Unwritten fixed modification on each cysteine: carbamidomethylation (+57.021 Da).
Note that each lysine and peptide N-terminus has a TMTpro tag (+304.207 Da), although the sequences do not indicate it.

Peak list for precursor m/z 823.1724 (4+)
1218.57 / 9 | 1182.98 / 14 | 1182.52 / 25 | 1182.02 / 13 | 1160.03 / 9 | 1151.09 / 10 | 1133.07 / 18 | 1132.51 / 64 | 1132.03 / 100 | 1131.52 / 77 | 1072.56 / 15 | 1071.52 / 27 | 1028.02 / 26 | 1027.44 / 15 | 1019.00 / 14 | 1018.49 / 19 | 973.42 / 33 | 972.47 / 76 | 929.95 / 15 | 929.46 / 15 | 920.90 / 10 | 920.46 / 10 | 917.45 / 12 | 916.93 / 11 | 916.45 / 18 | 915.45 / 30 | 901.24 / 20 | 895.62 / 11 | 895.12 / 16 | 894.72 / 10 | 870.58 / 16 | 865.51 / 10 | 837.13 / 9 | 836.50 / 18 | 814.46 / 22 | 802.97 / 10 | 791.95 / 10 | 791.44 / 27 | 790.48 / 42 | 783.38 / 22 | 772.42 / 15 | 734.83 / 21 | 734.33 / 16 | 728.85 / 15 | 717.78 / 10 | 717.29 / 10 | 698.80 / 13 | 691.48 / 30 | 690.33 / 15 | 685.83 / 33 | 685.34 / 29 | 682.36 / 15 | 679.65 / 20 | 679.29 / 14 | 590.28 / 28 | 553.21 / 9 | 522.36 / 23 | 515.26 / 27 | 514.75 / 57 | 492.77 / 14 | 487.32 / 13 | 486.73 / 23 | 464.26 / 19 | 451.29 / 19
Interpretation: AVDTVHTPEAAANFELTFVGPQHAGSYR
Match confidence: confident
Elemental formula: C141[13C]7H222N38[15N]2O45
Calculated mass: 3288.6488 Da
Precursor error: +3.5 ppm
Backbone bonds with an ion: 13 of 27
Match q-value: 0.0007
Precursor neutral mass: 3288.660 Da
Order taken from the database: A1-D3, P8-E9, A10-E15, L16-T17, P21-Q22, A24-R28
Peak annotations: 1132.03 = y21++, 972.47 = y9, 514.75 = b7++, 790.48 = b5, 973.42 = y9 isotope, 915.45 = y8, 691.48 = b4, 590.28 = b3, 1071.52 = y10, 1018.49 = y19++, 464.26 = y4-H2O or b6++, 916.45 = y8 isotope, 929.46 = b15++, 1072.56 = y10 isotope, 772.42 = b5-H2O or y14-H2O++, 690.33 = y6, 1182.02 = y22++, 1218.57 = y11, 553.21 = y5

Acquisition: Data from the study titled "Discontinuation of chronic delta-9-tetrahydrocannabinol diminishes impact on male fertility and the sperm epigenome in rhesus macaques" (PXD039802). The biological source of the sample is Macaca mulatta. Seminal fluid proteins digested on S-Trap micro with trypsin, labelled with TMTpro 18-plex in two plexes with pooled references; 2D reversed-phase fractionation (20 fractions), 140-min LC, Orbitrap Fusion SPS-MS3. Recorded for this sample: run type: fraction series; material: seminal fluid; mixed conditions: pre-THC, moderate THC, heavy THC and post-discontinuation samples plus pooled reference. Protein cleavage by trypsin. Source instrument: Orbitrap Fusion. The fragment scans are low resolution (about ±0.5 m/z).